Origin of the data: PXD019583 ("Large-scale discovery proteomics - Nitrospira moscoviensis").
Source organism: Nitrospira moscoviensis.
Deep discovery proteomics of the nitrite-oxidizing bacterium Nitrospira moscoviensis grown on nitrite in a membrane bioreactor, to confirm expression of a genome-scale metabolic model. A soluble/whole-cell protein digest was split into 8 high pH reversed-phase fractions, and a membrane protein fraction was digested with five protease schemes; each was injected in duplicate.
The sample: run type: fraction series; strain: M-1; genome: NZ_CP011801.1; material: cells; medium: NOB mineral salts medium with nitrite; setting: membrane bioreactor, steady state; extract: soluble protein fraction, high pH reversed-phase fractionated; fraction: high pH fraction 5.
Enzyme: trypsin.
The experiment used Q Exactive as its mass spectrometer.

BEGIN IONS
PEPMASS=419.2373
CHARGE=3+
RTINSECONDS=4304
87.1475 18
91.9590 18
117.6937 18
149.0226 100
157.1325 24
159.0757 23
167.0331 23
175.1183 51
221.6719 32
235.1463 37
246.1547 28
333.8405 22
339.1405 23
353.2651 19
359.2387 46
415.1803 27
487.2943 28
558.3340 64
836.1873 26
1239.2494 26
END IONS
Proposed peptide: ADLDVALAQIAR (99%)
Chemical formula: C54H94N16O18
Calculated monoisotopic mass: 1254.6932 Da
Intensity explained: 41%
Protein's organism: Nitrospira moscoviensis
Order not shown by the fragments: A1-D4, V5-L7
Marked peaks: 159.0757 (a2), 175.1183 (y1), 246.1547 (y2), 359.2387 (y3), 415.1803 (b4), 487.2943 (y4), 558.3340 (y5)